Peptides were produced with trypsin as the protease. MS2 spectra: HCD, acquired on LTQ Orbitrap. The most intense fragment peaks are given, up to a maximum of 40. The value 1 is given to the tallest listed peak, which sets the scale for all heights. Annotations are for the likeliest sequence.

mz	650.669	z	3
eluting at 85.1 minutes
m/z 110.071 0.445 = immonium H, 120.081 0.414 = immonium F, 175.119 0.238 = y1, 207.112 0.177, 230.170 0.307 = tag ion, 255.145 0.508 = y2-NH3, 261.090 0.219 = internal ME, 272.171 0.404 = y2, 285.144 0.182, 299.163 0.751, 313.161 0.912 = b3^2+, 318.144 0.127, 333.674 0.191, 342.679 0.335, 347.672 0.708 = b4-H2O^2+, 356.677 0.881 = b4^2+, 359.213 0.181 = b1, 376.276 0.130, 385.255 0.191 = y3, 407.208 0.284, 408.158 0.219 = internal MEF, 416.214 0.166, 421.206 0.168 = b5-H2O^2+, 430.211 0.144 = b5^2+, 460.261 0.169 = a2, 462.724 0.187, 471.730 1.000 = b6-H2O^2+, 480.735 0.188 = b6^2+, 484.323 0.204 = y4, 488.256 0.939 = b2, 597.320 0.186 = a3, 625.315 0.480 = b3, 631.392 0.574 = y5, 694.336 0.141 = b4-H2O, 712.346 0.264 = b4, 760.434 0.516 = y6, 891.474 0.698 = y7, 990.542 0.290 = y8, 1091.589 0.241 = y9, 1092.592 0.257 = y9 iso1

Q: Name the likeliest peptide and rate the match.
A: (+229.16)-EEHSFTVMEFVLPR (0.99)